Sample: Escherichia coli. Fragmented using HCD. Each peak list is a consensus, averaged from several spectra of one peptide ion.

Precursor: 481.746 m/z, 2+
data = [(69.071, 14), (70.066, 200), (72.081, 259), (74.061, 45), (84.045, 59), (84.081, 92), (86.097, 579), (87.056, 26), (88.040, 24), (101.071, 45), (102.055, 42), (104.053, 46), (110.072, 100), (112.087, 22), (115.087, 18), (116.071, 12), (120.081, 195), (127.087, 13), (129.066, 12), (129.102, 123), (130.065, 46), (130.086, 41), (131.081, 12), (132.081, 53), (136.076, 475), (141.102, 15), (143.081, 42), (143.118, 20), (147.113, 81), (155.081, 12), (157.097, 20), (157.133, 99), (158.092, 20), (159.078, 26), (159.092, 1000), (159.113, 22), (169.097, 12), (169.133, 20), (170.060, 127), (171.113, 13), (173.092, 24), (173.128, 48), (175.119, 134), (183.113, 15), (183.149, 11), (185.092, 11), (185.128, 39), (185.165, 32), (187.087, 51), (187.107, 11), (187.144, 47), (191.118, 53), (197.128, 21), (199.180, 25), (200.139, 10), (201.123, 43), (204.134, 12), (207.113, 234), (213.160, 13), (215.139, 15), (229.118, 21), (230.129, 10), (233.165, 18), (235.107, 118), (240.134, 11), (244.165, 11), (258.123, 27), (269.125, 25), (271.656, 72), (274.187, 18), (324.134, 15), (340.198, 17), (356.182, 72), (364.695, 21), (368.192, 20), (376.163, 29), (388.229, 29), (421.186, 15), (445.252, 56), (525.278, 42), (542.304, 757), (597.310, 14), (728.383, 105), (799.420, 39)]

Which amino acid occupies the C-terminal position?
Arginine, R.

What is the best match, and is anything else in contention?
- YAWPGNVR - 99%

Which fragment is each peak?
70.066 imm P | 72.081 imm V | 87.056 imm N | 112.087 imm R-NH3 | 127.087 int(PG-CO) | 136.076 imm Y | 155.081 int(PG) | 158.092 y1-NH3 | 159.092 imm W | 175.119 y1 | 207.113 a2 | 230.129 int(AW-CO) | 235.107 b2 | 258.123 int(AW) | 269.125 int(PGN) | 271.656 y5++ | 274.187 y2 | 356.182 y6-NH3++ | 364.695 y6++ | 368.192 int(PGNV) | 388.229 y3 | 421.186 b3 | 445.252 y4 | 525.278 y5-NH3 | 542.304 y5 | 728.383 y6 | 799.420 y7

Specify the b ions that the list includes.
b2 and b3.

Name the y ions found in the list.
y1, y2, y3, y4, y5, y6 and y7.

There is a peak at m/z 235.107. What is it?
For m/z 235.107, the assignment is b2: the first 2 residues (YA), charge 1+.

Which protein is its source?
HTH-type transcriptional regulatory protein TyrR (tyrR, P07604), residues 410 to 417.